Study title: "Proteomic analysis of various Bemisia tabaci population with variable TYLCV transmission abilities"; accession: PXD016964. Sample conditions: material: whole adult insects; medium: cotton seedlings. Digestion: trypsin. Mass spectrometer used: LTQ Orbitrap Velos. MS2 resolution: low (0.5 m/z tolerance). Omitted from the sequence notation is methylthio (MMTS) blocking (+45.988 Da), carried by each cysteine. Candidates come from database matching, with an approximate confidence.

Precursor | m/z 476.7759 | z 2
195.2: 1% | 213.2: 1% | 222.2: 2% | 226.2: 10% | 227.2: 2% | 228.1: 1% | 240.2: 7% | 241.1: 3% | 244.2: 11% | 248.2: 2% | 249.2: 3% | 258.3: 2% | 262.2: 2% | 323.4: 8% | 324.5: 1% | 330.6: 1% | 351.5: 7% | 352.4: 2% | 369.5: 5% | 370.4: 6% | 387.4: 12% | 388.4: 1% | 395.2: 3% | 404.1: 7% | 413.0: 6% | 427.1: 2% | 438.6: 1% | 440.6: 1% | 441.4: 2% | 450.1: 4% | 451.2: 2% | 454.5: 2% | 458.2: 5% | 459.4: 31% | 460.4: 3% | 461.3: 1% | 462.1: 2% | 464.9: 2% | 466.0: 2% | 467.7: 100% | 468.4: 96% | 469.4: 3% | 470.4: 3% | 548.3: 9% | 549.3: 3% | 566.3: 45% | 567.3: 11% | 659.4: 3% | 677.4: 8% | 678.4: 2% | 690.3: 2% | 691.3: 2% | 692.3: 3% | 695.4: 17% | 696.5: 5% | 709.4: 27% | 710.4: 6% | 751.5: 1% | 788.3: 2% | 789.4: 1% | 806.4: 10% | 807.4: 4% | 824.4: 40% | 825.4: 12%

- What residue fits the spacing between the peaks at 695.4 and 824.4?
  Peak-to-peak difference 129.0; matches glutamate (E), residue mass 129.0.

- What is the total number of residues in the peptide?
  Its length is 8 residues.

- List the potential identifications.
  KEEPPKPK
Probability: 0.99
Runners-up: n/a

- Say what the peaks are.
  226.2 = y2-H2O | 240.2 = b2-H2O | 244.2 = y2 | 258.3 = b2 | 387.4 = b3 | 388.4 = b3 M+1 | 467.7 = prec-H2O²⁺ | 548.3 = y5-H2O | 566.3 = y5 | 567.3 = y5 M+1 | 677.4 = y6-H2O | 692.3 = b6-NH3 | 695.4 = y6 | 696.5 = y6 M+1 | 709.4 = b6 | 710.4 = b6 M+1 | 806.4 = b7 | 824.4 = y7 | 825.4 = y7 M+1